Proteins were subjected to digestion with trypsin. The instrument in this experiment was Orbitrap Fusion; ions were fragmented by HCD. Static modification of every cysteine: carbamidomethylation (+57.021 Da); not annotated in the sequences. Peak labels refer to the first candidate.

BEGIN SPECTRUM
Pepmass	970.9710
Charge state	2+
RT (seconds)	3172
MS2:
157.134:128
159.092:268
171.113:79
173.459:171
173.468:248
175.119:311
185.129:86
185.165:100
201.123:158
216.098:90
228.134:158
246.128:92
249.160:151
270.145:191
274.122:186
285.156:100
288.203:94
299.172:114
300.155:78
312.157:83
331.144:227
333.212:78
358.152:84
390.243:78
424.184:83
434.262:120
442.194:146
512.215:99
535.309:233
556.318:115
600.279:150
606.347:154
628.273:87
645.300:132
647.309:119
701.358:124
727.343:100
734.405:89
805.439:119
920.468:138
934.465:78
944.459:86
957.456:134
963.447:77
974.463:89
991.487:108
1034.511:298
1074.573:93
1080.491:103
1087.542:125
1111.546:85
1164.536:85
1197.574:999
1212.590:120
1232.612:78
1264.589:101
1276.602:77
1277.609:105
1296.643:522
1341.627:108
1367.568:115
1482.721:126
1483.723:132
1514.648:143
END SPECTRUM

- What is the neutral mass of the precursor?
  By the relation M = (m/z − 1.00728) × 2, M is 1939.927 Da.

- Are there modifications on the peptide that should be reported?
  None to report.

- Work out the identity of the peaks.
  y3 +SVK: 333.212
y4 +T: 434.262
y5 +T: 535.309
y6 +A: 606.347
y7 +Q: 734.405
y8 +A: 805.439
y9 +D: 920.468
y10 +N: 1034.511
y11 +Y: 1197.574
y12 +V: 1296.643
y13 +W: 1482.721
b6: 645.300
b3-H2O: 270.145
b5-NH3: 442.194
b6-NH3: 628.273
b7-NH3: 727.343
LG internal: 171.113
SL internal: 201.123
LGN internal: 285.156
GNW internal: 358.152
Imm-W: 159.092
y13 M+1: 1483.723

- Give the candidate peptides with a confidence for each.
  SSLGNWVYNDAQATTSVK
Match probability: 99%
Also possible: none found

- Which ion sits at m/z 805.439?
  The signal at m/z 805.439 corresponds to y8, namely the last 8 residues (AQATTSVK), charge 1+.